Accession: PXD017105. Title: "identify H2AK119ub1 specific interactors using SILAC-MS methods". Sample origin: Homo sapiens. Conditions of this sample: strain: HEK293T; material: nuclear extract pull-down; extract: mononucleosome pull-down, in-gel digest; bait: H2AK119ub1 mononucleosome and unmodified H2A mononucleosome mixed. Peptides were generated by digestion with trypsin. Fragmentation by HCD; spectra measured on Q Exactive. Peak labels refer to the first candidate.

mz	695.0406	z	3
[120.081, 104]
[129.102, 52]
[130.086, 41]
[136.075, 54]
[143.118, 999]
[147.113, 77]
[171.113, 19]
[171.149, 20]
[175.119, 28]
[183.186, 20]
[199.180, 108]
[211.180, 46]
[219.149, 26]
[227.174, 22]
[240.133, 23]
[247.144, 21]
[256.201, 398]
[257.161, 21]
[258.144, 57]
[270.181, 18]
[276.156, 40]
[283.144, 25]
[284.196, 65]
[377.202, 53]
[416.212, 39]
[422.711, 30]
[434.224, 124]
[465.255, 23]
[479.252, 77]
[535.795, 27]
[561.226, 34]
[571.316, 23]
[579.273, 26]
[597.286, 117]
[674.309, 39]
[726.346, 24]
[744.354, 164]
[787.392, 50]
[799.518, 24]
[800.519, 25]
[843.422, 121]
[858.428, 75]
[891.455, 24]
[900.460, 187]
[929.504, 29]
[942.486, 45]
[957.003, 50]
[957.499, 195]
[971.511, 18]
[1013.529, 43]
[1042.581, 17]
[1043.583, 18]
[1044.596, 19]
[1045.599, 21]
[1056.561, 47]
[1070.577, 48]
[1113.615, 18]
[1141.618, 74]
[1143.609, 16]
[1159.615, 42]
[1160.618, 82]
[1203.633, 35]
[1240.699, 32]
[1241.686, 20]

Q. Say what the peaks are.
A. y1 147.113, y2 276.156, y3 377.202, y4 434.224, y5 597.286, y6 744.354, y7 843.422, y8 942.486, y9 1013.529, y16^2+ 900.460, y17^2+ 957.003, b1 171.113, b2 284.196, b7^2+ 422.711, b8 957.499, b8^2+ 479.252, b9 1070.577, b9^2+ 535.795, b10 1141.618, b10^2+ 571.316, y1-H2O 129.102, y1-NH3 130.086, y2-H2O 258.144, y4-H2O 416.212, y5-H2O 579.273, y6-H2O 726.346, y16-H2O^2+ 891.455, a1 143.118, a2 256.201, a8 929.504, a9 1042.581, internal-LL-CO 199.180, internal-VF-CO 219.149, internal-LL 227.174, internal-VF 247.144, internal-AVV 270.181, Imm-F 120.081, Imm-Y 136.075, a9 iso1 1043.583

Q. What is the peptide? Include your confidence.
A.
1. [Carbamidomethyl]-IISSDRDLLAVVFYGTEK: 0.85
2. anything else: 0.15

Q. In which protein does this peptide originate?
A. X-ray repair cross-complementing protein 6 (XRCC6, P12956), residues 75 to 92.

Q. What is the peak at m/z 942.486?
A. The annotation at m/z 942.486 is y8, which stands for the last 8 residues (VVFYGTEK), charge 1+.

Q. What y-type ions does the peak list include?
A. y1, y2, y3, y4, y5, y6, y7, y8, y9, y16 and y17.